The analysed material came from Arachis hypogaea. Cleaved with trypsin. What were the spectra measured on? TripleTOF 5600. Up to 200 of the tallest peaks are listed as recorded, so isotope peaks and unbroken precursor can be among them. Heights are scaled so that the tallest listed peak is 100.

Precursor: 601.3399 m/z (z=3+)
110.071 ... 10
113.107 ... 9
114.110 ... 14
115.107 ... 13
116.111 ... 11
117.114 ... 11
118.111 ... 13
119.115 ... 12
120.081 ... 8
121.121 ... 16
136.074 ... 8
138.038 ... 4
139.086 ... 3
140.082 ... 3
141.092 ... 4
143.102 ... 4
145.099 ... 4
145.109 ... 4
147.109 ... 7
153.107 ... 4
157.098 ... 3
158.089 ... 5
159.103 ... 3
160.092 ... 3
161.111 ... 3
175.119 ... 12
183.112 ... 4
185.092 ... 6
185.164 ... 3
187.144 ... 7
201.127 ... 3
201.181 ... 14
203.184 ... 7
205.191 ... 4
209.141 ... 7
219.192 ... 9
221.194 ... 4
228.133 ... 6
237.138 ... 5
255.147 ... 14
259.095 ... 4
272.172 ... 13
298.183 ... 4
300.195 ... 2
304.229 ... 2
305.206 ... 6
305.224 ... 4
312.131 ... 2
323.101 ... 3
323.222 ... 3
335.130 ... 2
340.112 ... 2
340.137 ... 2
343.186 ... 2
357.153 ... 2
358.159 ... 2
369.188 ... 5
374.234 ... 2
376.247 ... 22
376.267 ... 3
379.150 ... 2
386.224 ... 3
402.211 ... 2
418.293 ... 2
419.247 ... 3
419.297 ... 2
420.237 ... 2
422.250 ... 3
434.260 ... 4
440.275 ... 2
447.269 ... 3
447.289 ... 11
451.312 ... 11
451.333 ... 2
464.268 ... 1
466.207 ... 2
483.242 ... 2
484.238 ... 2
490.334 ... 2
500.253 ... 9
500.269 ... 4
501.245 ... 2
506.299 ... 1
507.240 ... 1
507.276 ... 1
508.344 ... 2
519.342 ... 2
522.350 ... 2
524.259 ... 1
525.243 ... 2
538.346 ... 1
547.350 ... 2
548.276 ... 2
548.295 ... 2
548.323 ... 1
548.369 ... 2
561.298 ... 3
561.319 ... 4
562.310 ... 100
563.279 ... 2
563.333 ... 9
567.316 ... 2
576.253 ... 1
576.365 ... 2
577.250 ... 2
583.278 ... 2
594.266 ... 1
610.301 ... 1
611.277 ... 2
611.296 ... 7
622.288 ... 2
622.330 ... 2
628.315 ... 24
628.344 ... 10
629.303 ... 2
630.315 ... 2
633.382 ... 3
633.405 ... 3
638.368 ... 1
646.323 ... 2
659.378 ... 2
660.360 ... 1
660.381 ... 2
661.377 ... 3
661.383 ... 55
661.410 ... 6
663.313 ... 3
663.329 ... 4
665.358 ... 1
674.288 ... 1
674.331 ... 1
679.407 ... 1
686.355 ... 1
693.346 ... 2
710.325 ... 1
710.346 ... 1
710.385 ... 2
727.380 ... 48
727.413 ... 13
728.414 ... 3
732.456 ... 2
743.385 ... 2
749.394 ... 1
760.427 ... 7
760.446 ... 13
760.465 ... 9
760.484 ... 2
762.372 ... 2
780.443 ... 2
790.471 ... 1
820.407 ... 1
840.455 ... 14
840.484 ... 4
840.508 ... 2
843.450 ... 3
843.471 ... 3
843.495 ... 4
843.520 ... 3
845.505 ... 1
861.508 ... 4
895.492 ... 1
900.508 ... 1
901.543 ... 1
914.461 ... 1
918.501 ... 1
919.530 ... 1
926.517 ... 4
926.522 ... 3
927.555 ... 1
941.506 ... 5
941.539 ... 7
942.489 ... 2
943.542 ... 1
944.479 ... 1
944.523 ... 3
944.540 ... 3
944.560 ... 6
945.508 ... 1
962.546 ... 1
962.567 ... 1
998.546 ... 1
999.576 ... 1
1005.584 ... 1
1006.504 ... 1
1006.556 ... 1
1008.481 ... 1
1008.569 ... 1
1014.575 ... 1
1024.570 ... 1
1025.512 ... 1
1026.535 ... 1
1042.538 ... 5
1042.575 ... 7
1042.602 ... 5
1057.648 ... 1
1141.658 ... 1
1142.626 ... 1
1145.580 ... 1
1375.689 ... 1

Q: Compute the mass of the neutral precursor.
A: 1800.998 Da; that is (m/z − 1.00728) times 3.

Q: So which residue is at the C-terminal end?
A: The residue is arginine (R).

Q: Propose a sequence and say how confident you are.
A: (itraq8)-AADVVTTIVQNNPR
Reliability: 99%
Competing matches: n/a

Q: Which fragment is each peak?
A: 113.107 -> reporter, 114.110 -> reporter, 115.107 -> reporter, 116.111 -> reporter, 117.114 -> reporter, 118.111 -> reporter, 119.115 -> reporter, 121.121 -> reporter, 158.089 -> y1-17, 175.119 -> y1, 228.133 -> int(VQ), 255.147 -> y2-17, 272.172 -> y2, 357.153 -> int(QNN), 369.188 -> y3-17, 376.247 -> b1, 447.289 -> b2, 500.253 -> y4, 562.310 -> b3, 611.296 -> y5-17, 628.315 -> y5, 633.382 -> a4, 661.383 -> b4, 710.346 -> y6-17, 727.380 -> y6, 732.456 -> a5, 760.446 -> b5, 840.455 -> y7, 843.495 -> b6-18, 861.508 -> b6, 941.506 -> y8, 944.540 -> b7-18, 962.546 -> b7, 1042.575 -> y9

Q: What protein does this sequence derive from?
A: TOG domain-containing protein (Ahy_A02g007134, A0A445EBJ3), residues 119 to 132; number of other genes with the same peptide: 1.

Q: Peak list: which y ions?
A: y1, y2, y4, y5, y6, y7, y8 and y9.